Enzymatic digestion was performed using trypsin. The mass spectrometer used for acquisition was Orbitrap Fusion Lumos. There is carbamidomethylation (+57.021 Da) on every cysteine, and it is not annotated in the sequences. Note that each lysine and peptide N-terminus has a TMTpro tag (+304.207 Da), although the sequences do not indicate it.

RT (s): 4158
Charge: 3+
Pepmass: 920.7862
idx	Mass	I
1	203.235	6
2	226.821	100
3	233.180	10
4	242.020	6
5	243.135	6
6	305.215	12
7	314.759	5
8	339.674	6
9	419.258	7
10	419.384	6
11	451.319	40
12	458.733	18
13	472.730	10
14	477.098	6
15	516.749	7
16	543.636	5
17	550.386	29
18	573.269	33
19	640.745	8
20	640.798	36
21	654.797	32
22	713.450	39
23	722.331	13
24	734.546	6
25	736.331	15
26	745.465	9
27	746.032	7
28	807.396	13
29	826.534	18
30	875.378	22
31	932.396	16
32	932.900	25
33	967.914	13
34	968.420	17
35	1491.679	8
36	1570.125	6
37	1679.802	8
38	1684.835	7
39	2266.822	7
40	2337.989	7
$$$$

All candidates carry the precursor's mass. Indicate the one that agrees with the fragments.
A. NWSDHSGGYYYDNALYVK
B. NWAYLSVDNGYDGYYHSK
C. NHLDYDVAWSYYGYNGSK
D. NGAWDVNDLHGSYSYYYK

NWSDHSGGYYYDNALYVK, option A.

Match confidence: confident
Peak annotations:
451.32 → y1
713.45 → y3
573.27 → b8(2+)
654.80 → b9(2+)
550.39 → y2
932.90 → b13(2+) iso1
875.38 → b12(2+)
826.53 → y4
968.42 → b14(2+) iso1
932.40 → b13(2+)
736.33 → b10(2+)
967.91 → b14(2+)
807.40 → b4
305.22 → tag ion
472.73 → b5(2+)
419.26 → b1